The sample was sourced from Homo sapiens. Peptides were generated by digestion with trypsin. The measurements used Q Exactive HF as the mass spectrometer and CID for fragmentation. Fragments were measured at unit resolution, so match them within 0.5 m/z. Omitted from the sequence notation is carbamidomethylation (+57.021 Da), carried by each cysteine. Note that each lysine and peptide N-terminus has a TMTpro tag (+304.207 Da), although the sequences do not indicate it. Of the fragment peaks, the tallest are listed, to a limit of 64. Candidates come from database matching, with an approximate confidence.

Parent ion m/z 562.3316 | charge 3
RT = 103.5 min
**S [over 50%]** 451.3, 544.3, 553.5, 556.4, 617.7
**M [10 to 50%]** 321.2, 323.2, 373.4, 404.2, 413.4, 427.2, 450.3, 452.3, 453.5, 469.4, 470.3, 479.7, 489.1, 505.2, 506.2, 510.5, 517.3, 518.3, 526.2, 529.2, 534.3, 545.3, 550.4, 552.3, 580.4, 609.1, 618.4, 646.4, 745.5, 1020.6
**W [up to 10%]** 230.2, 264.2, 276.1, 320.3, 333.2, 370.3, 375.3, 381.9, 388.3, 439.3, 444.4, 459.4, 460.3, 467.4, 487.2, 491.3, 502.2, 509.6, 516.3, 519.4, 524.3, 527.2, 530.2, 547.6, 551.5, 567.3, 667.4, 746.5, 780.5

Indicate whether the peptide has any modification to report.
No, nothing to report.

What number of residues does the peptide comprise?
It contains 9 residues.

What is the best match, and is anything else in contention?
VIEVCDLTK (near certain, 99%)

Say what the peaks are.
y1: 451.3
y2: 552.3
y3^2: 333.2
y4: 780.5
b1: 404.2
b2: 517.3
b3: 646.4
b4: 745.5
b4^2: 373.4
b6: 1020.6
b7^2: 567.3
b8^2: 617.7
y2-H2O: 534.3
y4-H2O^2: 381.9
b5-H2O^2: 444.4
b8-H2O^2: 609.1
a3: 618.4
precursor-H2O^3: 556.4
y1 13C: 452.3
b4 13C: 746.5

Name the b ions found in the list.
b1, b2, b3, b4, b6, b7 and b8.